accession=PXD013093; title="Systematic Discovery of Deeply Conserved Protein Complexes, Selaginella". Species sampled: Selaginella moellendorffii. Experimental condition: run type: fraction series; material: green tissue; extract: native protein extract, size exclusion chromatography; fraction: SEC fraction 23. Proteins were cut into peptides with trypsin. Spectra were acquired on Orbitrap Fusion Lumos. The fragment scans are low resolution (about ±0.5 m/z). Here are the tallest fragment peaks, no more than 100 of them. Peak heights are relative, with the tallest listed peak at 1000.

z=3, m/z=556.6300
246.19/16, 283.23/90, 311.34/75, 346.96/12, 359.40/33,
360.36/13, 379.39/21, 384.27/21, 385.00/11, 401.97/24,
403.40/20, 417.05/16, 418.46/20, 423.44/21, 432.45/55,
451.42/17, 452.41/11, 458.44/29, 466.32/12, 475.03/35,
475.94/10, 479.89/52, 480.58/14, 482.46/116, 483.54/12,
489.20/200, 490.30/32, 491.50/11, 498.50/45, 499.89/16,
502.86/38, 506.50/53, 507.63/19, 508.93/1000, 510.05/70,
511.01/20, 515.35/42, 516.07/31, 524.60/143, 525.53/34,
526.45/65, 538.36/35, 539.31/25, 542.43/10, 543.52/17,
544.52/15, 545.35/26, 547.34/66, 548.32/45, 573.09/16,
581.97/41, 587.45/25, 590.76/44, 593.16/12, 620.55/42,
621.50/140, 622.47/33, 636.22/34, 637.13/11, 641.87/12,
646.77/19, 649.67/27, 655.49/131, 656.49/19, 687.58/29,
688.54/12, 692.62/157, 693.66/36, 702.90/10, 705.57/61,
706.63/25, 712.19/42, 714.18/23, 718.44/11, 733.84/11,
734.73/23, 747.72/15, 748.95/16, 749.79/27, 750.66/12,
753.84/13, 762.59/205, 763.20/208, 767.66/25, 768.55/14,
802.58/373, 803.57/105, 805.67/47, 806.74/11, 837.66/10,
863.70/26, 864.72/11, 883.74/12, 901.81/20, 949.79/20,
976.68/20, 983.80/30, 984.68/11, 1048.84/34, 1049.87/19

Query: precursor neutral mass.
In daltons, 1666.868, from (m/z − 1.00728) × 3.

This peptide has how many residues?
15 residues.

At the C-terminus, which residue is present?
That is arginine (R).

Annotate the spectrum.
359.40 -> y3+, 506.50 -> y4+, 692.62 -> y6+, 805.67 -> y7+, 403.40 -> y7++, 649.67 -> y11++, 714.18 -> y12++, 762.59 -> y13++, 508.93 -> y13+++, 863.70 -> b8+, 432.45 -> b8++, 489.20 -> b9++, 581.97 -> b11++, 655.49 -> b12++, 712.19 -> b13++, 524.60 -> y9++ or b10++, 621.50 -> y5+ or b6+, 507.63 -> y4+ M+1, 693.66 -> y6+ M+1, 806.74 -> y7+ M+1, 864.72 -> b8+ M+1

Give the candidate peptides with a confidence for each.
GSPELHELLADFLAR
Probability: 99%

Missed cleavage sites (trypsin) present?
None present.